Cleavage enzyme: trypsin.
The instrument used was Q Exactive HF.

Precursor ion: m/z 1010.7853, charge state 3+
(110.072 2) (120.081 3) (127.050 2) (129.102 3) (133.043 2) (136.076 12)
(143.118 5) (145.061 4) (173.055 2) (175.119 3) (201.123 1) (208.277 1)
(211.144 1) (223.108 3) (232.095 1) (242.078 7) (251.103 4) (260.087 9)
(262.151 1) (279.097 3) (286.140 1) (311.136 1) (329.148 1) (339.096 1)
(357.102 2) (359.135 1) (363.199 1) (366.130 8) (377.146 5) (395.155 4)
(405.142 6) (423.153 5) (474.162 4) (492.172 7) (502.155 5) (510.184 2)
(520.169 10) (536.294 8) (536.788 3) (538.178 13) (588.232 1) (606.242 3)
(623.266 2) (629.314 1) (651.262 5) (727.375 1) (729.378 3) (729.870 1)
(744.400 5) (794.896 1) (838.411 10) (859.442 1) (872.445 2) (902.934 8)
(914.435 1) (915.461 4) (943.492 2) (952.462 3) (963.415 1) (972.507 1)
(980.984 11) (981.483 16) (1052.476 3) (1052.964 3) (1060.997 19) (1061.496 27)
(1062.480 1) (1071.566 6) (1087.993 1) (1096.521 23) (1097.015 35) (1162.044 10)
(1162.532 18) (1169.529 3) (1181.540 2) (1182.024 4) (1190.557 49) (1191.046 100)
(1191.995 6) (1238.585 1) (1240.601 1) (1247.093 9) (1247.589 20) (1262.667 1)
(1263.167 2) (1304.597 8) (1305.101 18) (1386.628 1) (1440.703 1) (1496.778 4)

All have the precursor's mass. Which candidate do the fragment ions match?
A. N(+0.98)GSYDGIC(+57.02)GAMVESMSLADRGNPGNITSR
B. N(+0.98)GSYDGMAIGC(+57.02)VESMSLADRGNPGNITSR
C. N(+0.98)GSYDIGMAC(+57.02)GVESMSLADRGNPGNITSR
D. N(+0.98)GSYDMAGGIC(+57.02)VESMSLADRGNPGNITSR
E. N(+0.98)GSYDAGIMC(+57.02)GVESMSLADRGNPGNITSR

N(+0.98)GSYDIGMAC(+57.02)GVESMSLADRGNPGNITSR, labeled C. b and y ion matches: 20 for A, 20 for B, 25 for C, 19 for D and 21 for E.

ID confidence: high, 98%
Marked peaks:
imm(C(cam))	133.043
imm(Y)	136.076
a2	145.061
b2	173.055
y1	175.119
internal SL	201.123
internal SY-28	223.108
a3	232.095
b3-18	242.078
internal SY	251.103
b3	260.087
y2	262.151
internal YD	279.097
internal DIG	286.140
y3	363.199
internal SYD	366.130
a4	395.155
b4-18	405.142
b4	423.153
a5	510.184
b5-18	520.169
y10^2+	536.294
b5	538.178
a6	623.266
y12^2+	629.314
b6	651.262
y7-17	727.375
y14^2+	729.378
y7	744.400
y15^2+	794.896
y16^2+	838.411
y17^2+	902.934
y9	915.461
y18^2+	952.462
y19^2+	980.984
y19^2+ iso1	981.483
y20-17^2+	1052.476
y20^2+	1060.997
y20^2+ iso1	1061.496
y10	1071.566
y21-17^2+	1087.993
y21^2+	1096.521
y21^2+ iso1	1097.015
y22^2+	1162.044
y23-18^2+	1181.540
y23-17^2+	1182.024
y23^2+	1190.557
y24-17^2+	1238.585
y12-17	1240.601
y24^2+	1247.093
y24^2+ iso1	1247.589
y25^2+	1304.597
y25^2+ iso1	1305.101
y14-17	1440.703